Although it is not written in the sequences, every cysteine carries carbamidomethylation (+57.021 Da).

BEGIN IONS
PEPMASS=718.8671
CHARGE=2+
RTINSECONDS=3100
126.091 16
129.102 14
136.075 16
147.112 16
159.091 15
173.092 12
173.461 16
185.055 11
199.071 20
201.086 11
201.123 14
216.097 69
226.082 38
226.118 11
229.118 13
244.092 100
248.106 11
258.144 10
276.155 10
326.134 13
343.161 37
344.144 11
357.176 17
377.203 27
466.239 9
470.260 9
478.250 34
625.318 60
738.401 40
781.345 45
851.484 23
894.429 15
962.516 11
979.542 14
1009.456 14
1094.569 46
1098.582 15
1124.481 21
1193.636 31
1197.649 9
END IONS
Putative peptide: NEVDQLIFTTEK
P(correct): 99%
Modifications: none; Formula: C63H101N15O23; Theoretical neutral mass: 1435.7195 Da; Matched intensity: 71%; Bond coverage: 10 of 11; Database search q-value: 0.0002; Residues whose order the peaks leave open: N1-E2
Peak annotations: {"147.11": "y1", "276.16": "y2", "377.20": "y3", "478.25": "y4", "625.32": "y5", "738.40": "y6", "851.48": "y7", "979.54": "y8", "1094.57": "y9", "1193.64": "y10", "244.09": "b2", "343.16": "b3", "129.10": "y1-18", "258.14": "y2-18", "962.52": "y8-17", "226.08": "b2-18", "326.13": "b3-17", "216.10": "a2", "201.12": "internal EV-28", "229.12": "internal EV", "344.14": "internal EVD", "357.18": "internal DQL", "470.26": "internal DQLI"}

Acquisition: Protease for the digest: trypsin. Instrument and fragmentation method: Orbitrap Fusion, HCD.